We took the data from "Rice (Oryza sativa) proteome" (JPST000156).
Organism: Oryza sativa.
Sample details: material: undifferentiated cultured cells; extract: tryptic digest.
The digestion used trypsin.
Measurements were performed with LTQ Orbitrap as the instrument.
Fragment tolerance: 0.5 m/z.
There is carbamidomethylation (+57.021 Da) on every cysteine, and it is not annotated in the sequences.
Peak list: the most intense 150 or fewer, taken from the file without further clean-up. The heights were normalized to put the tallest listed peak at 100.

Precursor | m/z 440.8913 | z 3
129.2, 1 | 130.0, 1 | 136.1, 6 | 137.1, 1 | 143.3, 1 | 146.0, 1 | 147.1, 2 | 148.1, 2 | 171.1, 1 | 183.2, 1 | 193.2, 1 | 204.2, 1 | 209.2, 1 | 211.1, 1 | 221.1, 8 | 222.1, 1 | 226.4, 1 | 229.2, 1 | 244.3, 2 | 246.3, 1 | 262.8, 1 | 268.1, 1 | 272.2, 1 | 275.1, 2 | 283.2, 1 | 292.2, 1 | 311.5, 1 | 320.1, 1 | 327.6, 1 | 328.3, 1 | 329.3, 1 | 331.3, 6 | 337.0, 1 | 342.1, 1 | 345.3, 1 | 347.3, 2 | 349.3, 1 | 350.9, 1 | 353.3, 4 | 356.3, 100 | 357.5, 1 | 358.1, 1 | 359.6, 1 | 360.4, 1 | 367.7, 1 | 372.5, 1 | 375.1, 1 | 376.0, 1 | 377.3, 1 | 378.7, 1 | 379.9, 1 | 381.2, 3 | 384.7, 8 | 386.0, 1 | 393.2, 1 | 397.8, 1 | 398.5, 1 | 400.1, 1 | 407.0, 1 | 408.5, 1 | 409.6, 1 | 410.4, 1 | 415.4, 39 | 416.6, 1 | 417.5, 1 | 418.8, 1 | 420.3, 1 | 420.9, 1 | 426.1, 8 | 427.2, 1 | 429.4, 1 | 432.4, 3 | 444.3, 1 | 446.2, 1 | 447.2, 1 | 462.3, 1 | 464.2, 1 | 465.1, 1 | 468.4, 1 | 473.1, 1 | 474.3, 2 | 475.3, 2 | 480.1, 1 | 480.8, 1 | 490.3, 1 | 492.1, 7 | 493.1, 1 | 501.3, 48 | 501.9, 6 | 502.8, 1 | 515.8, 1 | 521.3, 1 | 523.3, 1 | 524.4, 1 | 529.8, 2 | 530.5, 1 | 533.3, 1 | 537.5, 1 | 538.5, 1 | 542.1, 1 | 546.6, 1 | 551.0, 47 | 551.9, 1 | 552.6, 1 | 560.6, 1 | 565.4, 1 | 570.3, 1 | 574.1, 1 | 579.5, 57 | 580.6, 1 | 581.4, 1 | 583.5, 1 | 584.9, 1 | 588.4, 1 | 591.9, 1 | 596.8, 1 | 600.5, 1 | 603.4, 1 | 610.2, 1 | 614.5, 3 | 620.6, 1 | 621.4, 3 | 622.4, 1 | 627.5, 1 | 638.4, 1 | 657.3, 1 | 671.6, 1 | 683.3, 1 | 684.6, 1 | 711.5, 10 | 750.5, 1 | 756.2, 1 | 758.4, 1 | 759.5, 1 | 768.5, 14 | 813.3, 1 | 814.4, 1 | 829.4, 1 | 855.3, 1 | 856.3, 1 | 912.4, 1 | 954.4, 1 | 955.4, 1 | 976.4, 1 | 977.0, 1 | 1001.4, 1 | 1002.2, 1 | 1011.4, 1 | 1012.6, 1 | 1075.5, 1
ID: YGVGDAHFEVVK, 99%
Molecular formula: C61H89N15O18
Calculated mass: 1319.6510 Da
Error: +0.8 ppm
Explained intensity: 46%
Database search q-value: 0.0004
Organism: Oryza sativa
Precursor neutral mass: 1319.652 Da
Annotated peaks:
  221.1 b2
  415.4 y7(2+)
  492.1 b5
  493.1 b5 iso1
  501.3 y9(2+)
  551.0 y10(2+)
  579.5 y11(2+)
  621.4 y5
  622.4 y5 iso1